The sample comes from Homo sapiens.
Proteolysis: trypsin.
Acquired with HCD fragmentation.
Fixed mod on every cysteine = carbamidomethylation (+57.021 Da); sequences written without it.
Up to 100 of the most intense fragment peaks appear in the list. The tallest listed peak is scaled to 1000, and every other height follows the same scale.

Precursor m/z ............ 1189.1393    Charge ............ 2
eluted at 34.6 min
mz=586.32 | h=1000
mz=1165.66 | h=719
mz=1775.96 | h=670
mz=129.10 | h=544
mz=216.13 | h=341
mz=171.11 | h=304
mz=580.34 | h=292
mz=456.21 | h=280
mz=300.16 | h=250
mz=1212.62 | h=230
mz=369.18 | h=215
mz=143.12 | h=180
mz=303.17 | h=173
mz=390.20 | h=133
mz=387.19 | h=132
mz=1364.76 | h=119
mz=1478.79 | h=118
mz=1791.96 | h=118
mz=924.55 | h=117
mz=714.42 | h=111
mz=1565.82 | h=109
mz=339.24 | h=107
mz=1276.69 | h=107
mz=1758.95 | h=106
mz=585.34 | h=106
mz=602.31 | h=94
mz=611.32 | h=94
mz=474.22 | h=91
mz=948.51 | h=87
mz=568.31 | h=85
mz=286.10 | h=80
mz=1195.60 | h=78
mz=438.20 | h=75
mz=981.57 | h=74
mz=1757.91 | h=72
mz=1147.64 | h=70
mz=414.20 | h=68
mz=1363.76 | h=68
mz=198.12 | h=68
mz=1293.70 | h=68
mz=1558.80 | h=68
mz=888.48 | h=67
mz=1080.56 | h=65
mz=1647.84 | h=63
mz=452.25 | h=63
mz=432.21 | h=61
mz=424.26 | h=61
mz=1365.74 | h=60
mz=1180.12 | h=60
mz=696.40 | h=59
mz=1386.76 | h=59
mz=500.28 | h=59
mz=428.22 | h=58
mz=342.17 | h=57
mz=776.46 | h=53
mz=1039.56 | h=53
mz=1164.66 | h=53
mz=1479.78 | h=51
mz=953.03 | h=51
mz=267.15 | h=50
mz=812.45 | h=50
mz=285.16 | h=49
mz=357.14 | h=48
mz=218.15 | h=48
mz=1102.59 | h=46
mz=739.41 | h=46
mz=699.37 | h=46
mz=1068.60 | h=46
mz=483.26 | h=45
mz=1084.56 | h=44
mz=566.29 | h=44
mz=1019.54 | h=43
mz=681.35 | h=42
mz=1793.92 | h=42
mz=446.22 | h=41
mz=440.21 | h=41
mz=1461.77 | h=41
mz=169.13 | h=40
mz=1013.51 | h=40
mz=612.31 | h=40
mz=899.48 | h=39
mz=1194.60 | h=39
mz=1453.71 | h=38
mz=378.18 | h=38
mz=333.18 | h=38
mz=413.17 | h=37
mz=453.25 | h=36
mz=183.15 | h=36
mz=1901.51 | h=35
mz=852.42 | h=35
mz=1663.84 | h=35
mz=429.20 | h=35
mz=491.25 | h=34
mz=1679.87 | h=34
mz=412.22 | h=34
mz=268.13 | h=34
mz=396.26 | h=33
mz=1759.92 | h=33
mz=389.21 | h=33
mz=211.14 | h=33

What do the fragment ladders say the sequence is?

The precursor, m/z 1189.1393 with charge state 2+, has neutral mass 2376.264 Da.

For the y series, read from the C-terminus and start from water plus a proton (19.018):
y2 218.15: +199.13 = a gap that could be A + K
y3 333.18: +115.03 = a mass that would fit D
y4 390.20: +57.02 = G
y6 586.32: +196.12 = a gap that could be P + V
y7 714.42: +128.10 = K
y9 924.55: +210.13 = a gap that could be L/I + P
y10 981.57: +57.02 = G
y11 1068.60: +87.03 = S
y12 1165.66: +97.06 = P
y14 1364.76: +199.10 = a gap that could be A + Q
y15 1478.79: +114.03 = N
y16 1565.82: +87.03 = S
y18 1775.96: +210.14 = a gap that could be L/I + P
Taking the last y ion from MH+ leaves 601.31 = residues left unassigned

b ladder (N-terminus first), start = proton (1.007):
b2 171.11: +170.10 = a gap that could be A + V, or G + L/I
b3 300.16: +129.05 = E
b4 387.19: +87.03 = S
b5 474.22: +87.03 = S
b6 602.31: +128.09 = K
b7 699.37: +97.06 = P
b8 812.45: +113.08 = L/I
b9 899.48: +87.03 = S
b10 1013.51: +114.03 = N
b11 1084.56: +71.05 = A
b12 1212.62: +128.06 = Q
b? 1453.71: +241.09 = residues left unassigned
b? 1663.84: +210.13 = a gap that could be L/I + P

The steps fix (170.10 Da)ESSKPLSNAQPSG(210.13 Da)K(196.12 Da)G(115.03 Da)(199.13 Da), where a mass stands for residues that they leave open. Any L could be I.

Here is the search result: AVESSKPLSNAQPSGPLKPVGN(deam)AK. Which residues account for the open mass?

AV accounts for the 170.10 gap (calc. 170.106).
PL accounts for the 210.13 gap (calc. 210.137).
PV accounts for the 196.12 gap (calc. 196.121).
N(deam) accounts for the 115.03 gap (calc. 115.027).
AK accounts for the 199.13 gap (calc. 199.132).
The whole peptide comes to 2376.265 Da, against 2376.264 measured.

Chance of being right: 0.99
Fragment matches:
- y(2), 218.15
- y(3), 333.18
- y(4), 390.20
- y(6), 586.32
- y(7), 714.42
- y(9), 924.55
- y(10), 981.57
- y(11), 1068.60
- y(12), 1165.66
- y(13), 1293.70
- y(14), 1364.76
- y(15), 1478.79
- y(16), 1565.82
- y(18), 1775.96
- y(18)++, 888.48
- y(21)++, 1039.56
- b(2), 171.11
- b(3), 300.16
- b(4), 387.19
- b(5), 474.22
- b(6), 602.31
- b(7), 699.37
- b(8), 812.45
- b(9), 899.48
- b(10), 1013.51
- b(11), 1084.56
- b(12), 1212.62
- b(15), 1453.71
- b(17), 1663.84
- b(18), 1791.96
- b(22)++, 1080.56
- y(1)-H2O, 129.10
- y(12)-H2O, 1147.64
- y(13)-NH3, 1276.69
- y(15)-NH3, 1461.77
- y(18)-NH3, 1758.95
- b(4)-H2O, 369.18
- b(5)-H2O, 456.21
- b(7)-H2O, 681.35
- b(12)-H2O, 1194.60
- b(12)-NH3, 1195.60
- a(2), 143.12
- a(5), 446.22
- parent-H2O++, 1180.12
- int(PL-CO), 183.15
- int(SK-H2O), 198.12
- int(PL), 211.14
- int(SK), 216.13
- int(SSK-H2O), 285.16
- int(SSK), 303.17
- int(KPL), 339.24
- int(GPLK), 396.26
- int(PLSN), 412.22
- int(ESSK), 432.21
- int(PVGN(deam)A), 440.21
- int(PSGPL), 452.25
- int(PLSNA), 483.26
- int(PSGPLK), 580.34
- int(PLSNAQ), 611.32